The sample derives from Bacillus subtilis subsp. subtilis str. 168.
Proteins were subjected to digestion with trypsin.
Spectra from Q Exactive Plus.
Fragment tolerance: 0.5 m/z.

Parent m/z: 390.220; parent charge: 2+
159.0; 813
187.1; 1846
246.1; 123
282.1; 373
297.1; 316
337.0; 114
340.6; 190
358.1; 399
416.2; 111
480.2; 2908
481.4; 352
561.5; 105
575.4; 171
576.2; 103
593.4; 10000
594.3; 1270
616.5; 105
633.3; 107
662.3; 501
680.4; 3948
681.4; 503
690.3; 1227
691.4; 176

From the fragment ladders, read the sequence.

In neutral form, the 2+ precursor at m/z 390.220 has a mass of 778.425 Da.

y ions read from the C-terminal end; the starting point is water plus a proton (19.018):
y2 246.1: +227.1 = perhaps A + R, or K/Q + V, or L/I + N (order unknown)
y(n) 480.2: +234.1 = residues not identified by this step
y(n) 593.4: +113.2 = L/I
y(n) 680.4: +87.0 = S
Delta (MH+ - last y): 99.0 = V

b series (read from the N-terminus; start 1.007, a proton):
b(n) 187.1: +186.1 = perhaps W, or A + D, or E + G, or S + V (order unknown)
b(n) 633.3: +446.2 = residues not identified by this step
Last b -> MH+ - H2O (whole peptide): 128.1 = K/Q

The complement of y 246.1 lies 99.0 from b 633.3: V

These steps get as far as VSL<234.1>V(K/Q), leaving the gaps open. Leu and Ile weigh the same, so both are written L.

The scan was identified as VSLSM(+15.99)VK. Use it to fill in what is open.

234.1 Da is SM(+15.99), whose residues add up to 234.067.
The whole peptide comes to 778.426 Da, against 778.425 measured.

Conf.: 0.99
Marked peaks: 159.0 a(2)+; 187.1 b(2)+; 246.1 y(2)+; 282.1 b(3)-H2O+; 297.1 y(5)++; 480.2 y(4)+; 481.4 y(4)+ isotope; 575.4 y(5)-H2O+; 593.4 y(5)+; 594.3 y(5)+ isotope; 633.3 b(6)+; 662.3 y(6)-H2O+; 680.4 y(6)+; 681.4 y(6)+ isotope